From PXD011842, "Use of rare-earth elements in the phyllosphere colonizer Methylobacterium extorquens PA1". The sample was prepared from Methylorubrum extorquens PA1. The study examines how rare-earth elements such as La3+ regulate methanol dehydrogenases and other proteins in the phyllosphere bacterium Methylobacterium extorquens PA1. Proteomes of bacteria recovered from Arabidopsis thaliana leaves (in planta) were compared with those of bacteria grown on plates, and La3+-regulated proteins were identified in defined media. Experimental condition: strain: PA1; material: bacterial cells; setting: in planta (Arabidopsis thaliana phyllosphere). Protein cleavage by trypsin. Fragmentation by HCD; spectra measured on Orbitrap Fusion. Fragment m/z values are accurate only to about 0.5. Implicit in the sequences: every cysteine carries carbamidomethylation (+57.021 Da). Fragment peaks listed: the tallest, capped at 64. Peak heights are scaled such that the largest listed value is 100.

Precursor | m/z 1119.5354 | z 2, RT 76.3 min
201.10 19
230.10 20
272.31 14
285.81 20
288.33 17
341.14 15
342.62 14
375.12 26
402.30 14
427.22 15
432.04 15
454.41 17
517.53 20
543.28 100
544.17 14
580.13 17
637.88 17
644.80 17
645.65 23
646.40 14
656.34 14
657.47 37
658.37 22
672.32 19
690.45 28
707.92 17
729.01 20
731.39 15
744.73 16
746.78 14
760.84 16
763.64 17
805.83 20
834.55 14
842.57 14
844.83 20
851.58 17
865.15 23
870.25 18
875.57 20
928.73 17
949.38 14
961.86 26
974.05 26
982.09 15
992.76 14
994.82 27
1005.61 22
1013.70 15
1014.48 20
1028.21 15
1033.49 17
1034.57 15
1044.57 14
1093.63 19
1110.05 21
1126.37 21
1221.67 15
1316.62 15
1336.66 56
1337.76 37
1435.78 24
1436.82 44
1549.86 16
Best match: IGDGEAFLVDESYNANPASIR [very high]
Error: -1.7 ppm
Matched intensity: 31%
Bonds covered: 9 of 20
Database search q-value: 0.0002
Organism: Methylorubrum extorquens
Measured neutral mass: 2237.056 Da
Stretches of unproven order: I1-F7, E11-S12, N14-A15, N16-A18, I20-R21
Identified fragments: 288.33 (y2+), 375.12 (y3+), 454.41 (b5-H2O+), 543.28 (y5+ or b6+), 657.47 (y6+), 672.32 (b7-H2O+), 690.45 (b7+), 842.57 (y8+), 1005.61 (y9+), 1221.67 (y11+), 1336.66 (y12+), 1337.76 (y12+ M+1), 1435.78 (y13+)